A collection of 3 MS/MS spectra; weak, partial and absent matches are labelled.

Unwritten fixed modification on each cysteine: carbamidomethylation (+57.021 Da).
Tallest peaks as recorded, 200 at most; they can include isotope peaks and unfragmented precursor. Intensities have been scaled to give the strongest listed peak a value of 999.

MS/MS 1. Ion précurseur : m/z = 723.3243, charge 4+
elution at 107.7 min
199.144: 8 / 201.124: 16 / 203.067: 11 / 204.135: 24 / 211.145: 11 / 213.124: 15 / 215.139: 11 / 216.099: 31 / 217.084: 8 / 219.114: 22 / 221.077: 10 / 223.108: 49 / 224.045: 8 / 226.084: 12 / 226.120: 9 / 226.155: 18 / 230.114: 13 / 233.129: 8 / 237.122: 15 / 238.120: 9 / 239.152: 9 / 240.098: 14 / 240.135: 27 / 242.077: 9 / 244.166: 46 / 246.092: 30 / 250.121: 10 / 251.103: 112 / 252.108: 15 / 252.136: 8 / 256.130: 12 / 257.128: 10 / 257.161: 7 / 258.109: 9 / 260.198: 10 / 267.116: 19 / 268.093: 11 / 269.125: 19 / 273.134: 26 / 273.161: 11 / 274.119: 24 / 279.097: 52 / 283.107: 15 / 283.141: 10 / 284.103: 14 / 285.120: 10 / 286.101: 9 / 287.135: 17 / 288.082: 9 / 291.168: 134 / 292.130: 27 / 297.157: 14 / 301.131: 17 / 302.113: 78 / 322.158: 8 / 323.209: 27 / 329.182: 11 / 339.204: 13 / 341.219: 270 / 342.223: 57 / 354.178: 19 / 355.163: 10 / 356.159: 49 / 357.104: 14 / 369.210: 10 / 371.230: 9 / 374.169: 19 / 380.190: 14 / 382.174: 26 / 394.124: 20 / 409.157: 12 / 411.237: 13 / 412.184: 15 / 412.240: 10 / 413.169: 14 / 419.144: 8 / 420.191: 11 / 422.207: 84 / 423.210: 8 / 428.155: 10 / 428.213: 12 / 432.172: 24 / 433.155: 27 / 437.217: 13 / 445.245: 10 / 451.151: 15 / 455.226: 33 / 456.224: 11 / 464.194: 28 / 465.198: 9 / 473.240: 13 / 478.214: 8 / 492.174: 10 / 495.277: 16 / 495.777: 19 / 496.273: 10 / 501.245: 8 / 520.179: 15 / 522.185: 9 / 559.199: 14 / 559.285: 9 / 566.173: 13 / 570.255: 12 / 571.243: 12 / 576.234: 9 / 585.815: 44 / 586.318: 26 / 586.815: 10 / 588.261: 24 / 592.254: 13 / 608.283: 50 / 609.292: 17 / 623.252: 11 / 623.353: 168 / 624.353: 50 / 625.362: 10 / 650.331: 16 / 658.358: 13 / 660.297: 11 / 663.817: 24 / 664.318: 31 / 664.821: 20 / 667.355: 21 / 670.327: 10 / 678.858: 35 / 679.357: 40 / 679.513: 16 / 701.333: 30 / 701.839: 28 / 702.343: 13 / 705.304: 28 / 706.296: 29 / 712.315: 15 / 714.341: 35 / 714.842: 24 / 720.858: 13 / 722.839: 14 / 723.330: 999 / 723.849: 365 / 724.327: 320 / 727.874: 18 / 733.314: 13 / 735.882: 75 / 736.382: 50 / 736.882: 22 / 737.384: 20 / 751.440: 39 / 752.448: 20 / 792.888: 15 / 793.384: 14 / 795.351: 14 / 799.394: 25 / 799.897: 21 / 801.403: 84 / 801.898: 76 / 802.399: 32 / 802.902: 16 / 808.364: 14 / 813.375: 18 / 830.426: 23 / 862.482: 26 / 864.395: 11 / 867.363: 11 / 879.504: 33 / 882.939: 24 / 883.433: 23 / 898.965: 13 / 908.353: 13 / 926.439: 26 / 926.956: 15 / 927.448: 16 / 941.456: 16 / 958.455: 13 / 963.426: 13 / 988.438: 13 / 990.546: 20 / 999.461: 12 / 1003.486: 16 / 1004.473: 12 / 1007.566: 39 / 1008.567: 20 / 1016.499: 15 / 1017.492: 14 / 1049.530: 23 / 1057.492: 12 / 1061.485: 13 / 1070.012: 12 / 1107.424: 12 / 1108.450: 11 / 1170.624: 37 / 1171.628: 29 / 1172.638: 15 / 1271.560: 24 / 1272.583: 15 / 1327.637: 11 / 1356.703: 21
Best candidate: ASQSVDYDGDSYMNWYQQKPGQPPK as its M+1 isotope
Estimated confidence: 0.99
Also possible: none close
Formula: C127H181N33O43S
Peak assignments:
m/z 341.219: y3
m/z 623.353: y6
m/z 801.403: y13²⁺
m/z 801.898: y13²⁺+i
m/z 735.882: y12²⁺
m/z 342.223: y3+i
m/z 624.353: y6+i
m/z 736.382: y12²⁺+i
m/z 356.159: b4-H2O
m/z 244.166: y2
m/z 585.815: y10²⁺
m/z 679.357: y11²⁺+i
m/z 751.440: y7
m/z 1007.566: y9
m/z 1170.624: y10
m/z 678.858: y11²⁺
m/z 879.504: y8
m/z 455.226: b5-H2O
m/z 802.399: y13²⁺+2i
m/z 1171.628: y10+i
m/z 464.194: int(NWY)
m/z 323.209: y3-H2O
m/z 926.439: y15²⁺
m/z 862.482: y8-NH3
m/z 586.318: y10²⁺+i
m/z 882.939: y14²⁺
m/z 588.261: b6
m/z 432.172: int(MNW)
m/z 883.433: y14²⁺+i
m/z 736.882: y12²⁺+2i
m/z 1356.703: y11
m/z 737.384: y12²⁺+3i
m/z 990.546: y9-NH3
m/z 1008.567: y9+i
m/z 752.448: y7+i
m/z 394.124: int(DYD)
m/z 269.125: b3-H2O
m/z 374.169: b4
m/z 495.777: y9-NH3²⁺
m/z 226.155: y2-H2O
m/z 287.135: b3
m/z 802.902: y13²⁺+3i
m/z 1003.486: y17-H2O²⁺
m/z 1172.638: y10+2i
m/z 792.888: y13-NH3²⁺
m/z 793.384: y13-NH3²⁺+i
m/z 380.190: int(PGQP)
m/z 592.254: int(NWYQ)
m/z 1061.485: y18-NH3²⁺
m/z 733.314: b7-H2O
m/z 473.240: b5
m/z 411.237: int(QKPG)
m/z 570.255: b6-H2O
m/z 409.157: int(YMN)
m/z 571.243: b6-NH3
m/z 1107.424: b11-H2O
m/z 420.191: int(YQQ)
m/z 283.141: int(PGQ)
m/z 586.815: y10²⁺+2i
m/z 465.198: int(SVDY)
m/z 288.082: int(DGD)

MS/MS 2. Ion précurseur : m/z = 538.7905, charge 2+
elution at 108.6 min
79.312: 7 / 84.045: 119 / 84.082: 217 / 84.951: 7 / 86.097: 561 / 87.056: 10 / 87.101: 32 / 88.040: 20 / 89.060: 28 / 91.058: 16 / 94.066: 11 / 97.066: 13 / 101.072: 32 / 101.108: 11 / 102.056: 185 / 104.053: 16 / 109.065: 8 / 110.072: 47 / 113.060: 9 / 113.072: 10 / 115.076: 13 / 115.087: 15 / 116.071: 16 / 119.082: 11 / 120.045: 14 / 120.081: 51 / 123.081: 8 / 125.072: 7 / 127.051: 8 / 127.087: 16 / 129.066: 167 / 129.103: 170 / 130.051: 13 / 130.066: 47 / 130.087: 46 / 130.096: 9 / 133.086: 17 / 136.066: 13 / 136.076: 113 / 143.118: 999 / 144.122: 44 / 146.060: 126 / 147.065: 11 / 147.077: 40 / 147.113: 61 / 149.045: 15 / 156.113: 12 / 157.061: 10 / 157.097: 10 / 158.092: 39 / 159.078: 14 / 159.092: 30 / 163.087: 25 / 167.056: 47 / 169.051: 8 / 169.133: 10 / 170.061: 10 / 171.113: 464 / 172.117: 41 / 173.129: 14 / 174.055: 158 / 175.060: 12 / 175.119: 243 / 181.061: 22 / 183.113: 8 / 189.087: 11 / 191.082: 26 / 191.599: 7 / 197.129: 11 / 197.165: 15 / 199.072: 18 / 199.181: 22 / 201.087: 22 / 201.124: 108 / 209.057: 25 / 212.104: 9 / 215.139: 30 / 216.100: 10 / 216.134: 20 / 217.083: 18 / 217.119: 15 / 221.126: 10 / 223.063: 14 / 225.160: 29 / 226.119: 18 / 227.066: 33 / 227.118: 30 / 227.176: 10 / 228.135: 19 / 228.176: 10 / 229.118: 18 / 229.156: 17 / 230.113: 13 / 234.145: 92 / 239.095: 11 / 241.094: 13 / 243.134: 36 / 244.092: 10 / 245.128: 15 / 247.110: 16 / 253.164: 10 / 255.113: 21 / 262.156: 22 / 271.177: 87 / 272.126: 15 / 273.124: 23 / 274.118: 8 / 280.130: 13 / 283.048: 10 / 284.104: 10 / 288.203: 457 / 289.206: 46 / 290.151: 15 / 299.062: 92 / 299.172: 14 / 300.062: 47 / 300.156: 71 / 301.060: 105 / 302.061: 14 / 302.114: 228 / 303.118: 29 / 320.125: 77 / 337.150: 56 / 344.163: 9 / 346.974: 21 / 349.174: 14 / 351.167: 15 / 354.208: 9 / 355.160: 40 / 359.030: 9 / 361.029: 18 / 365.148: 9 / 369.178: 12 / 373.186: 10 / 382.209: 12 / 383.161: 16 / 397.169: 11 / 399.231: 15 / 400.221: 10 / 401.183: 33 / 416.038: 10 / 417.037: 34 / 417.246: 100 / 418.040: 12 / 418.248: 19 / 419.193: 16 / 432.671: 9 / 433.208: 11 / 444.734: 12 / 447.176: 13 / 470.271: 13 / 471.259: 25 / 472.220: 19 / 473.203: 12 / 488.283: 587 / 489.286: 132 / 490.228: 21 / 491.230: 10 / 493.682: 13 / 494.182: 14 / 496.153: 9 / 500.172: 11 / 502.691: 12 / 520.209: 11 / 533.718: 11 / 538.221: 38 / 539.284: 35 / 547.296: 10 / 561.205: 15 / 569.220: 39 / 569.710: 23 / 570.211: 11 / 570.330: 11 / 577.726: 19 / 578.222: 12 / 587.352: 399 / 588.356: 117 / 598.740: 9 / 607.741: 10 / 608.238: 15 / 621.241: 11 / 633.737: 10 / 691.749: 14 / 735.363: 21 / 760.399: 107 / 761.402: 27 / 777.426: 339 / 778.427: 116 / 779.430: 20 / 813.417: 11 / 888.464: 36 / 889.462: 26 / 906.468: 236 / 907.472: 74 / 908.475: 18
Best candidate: GLEW(kyn)VAEIR
Estimated confidence: 0.90
Also possible: none close
Formula: C48H77N13O15
Peak assignments:
m/z 143.118: a2
m/z 488.283: y4
m/z 86.097: imm(L/I)
m/z 171.113: b2
m/z 288.203: y2
m/z 587.352: y5
m/z 777.426: y6
m/z 175.119: y1
m/z 906.468: y7
m/z 302.114: int(EW(kyn)-H2O)
m/z 102.056: imm(E)
m/z 489.286: y4+i
m/z 84.045: imm(E-H2O)
m/z 588.356: y5+i
m/z 778.427: y6+i
m/z 760.399: y6-NH3
m/z 417.246: y3
m/z 271.177: y2-NH3
m/z 320.125: int(EW(kyn))
m/z 907.472: y7+i
m/z 300.156: b3
m/z 289.206: y2+i
m/z 144.122: a2+i
m/z 172.117: b2+i
m/z 158.092: y1-NH3
m/z 888.464: y7-H2O
m/z 243.134: int(LE)
m/z 401.183: int(EW(kyn)V-H2O)
m/z 87.101: imm(L/I)+i
m/z 159.092: imm(W)
m/z 215.139: int(LE-CO)
m/z 303.118: int(EW(kyn)-H2O)+i
m/z 761.402: y6-NH3+i
m/z 889.462: y7-H2O+i
m/z 471.259: y4-NH3
m/z 201.087: int(AE)
m/z 262.156: int(W(kyn)V-CO)
m/z 490.228: b4
m/z 779.430: y6+2i
m/z 418.248: y3+i
m/z 472.220: b4-H2O
m/z 908.475: y7+2i
m/z 419.193: int(EW(kyn)V)
m/z 399.231: y3-H2O
m/z 290.151: int(W(kyn)V)
m/z 470.271: y4-H2O
m/z 444.734: y7-H2O²⁺
m/z 570.330: y5-NH3
m/z 433.208: int(LEW(kyn))
m/z 491.230: b4+i
m/z 400.221: y3-NH3

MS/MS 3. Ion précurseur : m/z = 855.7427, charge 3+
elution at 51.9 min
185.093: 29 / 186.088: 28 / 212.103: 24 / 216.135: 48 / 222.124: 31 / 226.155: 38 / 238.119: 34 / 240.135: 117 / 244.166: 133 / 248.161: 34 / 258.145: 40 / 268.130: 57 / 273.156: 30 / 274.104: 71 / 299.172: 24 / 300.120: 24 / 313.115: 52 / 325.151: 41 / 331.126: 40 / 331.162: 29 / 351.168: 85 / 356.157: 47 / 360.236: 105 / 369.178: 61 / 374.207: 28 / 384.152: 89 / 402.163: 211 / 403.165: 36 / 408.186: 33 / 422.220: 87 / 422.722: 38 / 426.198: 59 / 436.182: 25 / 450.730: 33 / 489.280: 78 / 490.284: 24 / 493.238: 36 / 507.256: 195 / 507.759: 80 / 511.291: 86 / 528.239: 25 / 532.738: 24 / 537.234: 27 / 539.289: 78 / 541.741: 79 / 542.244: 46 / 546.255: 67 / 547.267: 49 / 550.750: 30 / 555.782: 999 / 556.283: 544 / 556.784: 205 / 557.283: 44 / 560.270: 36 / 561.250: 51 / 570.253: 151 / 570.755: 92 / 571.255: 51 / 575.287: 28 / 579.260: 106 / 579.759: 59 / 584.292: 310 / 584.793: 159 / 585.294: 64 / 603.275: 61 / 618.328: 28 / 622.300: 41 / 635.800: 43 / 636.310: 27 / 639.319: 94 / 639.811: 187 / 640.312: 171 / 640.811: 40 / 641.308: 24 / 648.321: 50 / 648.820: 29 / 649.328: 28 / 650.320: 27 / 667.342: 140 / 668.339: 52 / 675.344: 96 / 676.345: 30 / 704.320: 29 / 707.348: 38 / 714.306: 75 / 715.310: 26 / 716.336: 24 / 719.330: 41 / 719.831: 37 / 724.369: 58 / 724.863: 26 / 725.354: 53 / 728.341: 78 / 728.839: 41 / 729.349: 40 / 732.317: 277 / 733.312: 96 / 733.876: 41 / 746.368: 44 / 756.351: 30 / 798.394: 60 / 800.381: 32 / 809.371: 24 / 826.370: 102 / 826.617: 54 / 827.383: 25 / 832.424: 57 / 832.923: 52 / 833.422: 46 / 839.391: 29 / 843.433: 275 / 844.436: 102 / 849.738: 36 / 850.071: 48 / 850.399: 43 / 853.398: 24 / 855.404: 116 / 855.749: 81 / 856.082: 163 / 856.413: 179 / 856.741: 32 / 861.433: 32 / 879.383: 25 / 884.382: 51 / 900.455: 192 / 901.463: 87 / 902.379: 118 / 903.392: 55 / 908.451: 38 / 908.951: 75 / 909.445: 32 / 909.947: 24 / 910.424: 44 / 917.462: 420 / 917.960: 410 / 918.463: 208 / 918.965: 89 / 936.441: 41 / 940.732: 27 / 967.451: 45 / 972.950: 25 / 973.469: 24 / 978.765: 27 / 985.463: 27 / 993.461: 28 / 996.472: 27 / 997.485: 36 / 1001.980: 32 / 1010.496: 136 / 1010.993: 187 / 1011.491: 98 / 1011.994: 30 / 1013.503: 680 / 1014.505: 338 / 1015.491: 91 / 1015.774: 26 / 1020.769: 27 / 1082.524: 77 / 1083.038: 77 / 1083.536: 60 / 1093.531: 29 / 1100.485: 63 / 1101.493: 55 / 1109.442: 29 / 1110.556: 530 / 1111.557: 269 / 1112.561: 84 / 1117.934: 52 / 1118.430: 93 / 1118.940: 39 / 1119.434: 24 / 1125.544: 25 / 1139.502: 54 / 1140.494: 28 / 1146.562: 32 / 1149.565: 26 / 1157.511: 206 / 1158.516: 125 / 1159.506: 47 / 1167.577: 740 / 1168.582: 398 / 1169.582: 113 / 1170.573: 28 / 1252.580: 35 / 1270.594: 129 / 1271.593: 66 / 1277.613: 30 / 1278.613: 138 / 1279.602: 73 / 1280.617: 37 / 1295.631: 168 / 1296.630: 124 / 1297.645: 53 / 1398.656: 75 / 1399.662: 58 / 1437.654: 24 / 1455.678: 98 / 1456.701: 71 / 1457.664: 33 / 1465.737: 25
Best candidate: unidentified

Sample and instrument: The sample was digested using trypsin. The fragmentation method was HCD, and the measurements were made on Q Exactive HF.